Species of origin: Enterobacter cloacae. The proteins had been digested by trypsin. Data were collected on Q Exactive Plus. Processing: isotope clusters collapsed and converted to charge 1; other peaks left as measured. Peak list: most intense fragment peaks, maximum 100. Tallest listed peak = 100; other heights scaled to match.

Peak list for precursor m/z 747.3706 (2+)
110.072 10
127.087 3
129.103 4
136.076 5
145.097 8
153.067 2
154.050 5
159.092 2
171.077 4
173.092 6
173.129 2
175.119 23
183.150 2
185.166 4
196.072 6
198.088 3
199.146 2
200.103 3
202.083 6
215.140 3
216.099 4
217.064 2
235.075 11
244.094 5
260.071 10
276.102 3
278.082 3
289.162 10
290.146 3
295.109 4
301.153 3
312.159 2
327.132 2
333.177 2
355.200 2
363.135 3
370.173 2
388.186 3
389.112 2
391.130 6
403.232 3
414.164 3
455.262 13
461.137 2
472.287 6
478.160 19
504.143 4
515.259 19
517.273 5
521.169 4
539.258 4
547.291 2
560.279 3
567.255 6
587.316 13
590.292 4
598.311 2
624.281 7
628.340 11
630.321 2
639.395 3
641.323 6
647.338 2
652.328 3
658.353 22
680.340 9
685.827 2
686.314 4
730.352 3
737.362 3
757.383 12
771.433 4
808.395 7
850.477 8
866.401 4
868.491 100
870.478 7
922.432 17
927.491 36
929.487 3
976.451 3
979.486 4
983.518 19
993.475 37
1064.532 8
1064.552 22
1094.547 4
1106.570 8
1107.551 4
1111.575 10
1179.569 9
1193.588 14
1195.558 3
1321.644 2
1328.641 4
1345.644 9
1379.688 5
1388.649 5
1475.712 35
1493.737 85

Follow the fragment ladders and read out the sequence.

Precursor neutral mass is 1492.727 Da (m/z 747.3706, charge state 2+).

y-ion ladder, read starting at the C-terminus, from H2O plus a proton (19.018):
y1 175.119: +156.101 = R
y2 289.162: +114.043 = N
y4 515.259: +226.097 = possibly E + P
y5 628.340: +113.081 = L/I
y6 757.383: +129.043 = E
y7 870.478: +113.095 = L/I
y8 927.491: +57.013 = G
y9 1064.552: +137.061 = H
y10 1179.569: +115.017 = D
y12 1379.688: +200.119 = possibly L/I + S, or T + V
Between the last y ion and the whole peptide (MH+): 114.05 = N

b series from the N-terminal end, starting value H+ (1.007):
b2 202.083: +201.076 = possibly N + S
b(n) 567.255: +365.172 = an unassigned stretch
b(n) 624.281: +57.026 = G
b(n) 737.362: +113.081 = L/I
b(n) 866.401: +129.039 = E
b(n) 979.486: +113.085 = L/I

The complement of y 1379.688 lies 87.03 from b 202.083: S
The complement of y 1179.569 lies 113.09 from b 202.083: L/I

So far the sequence reads NSLDHGLEL(226.097 Da)NR, with masses in place of the unread parts. L stands for leucine or isoleucine, which have the same mass.

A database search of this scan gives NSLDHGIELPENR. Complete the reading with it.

226.097 Da is PE, whose residues add up to 226.095.
Whole peptide: calculated 1492.727 Da, measured 1492.727.

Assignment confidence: very high
Matched peaks: 110.072 -> imm(H), 175.119 -> y1, 202.083 -> b2, 289.162 -> y2, 515.259 -> y4, 539.258 -> a5, 567.255 -> b5, 590.292 -> y10^2, 624.281 -> b6, 628.340 -> y5, 737.362 -> b7, 757.383 -> y6, 866.401 -> b8, 870.478 -> y7, 927.491 -> y8, 979.486 -> b9, 1064.552 -> y9, 1179.569 -> y10, 1379.688 -> y12, 1493.737 -> precursor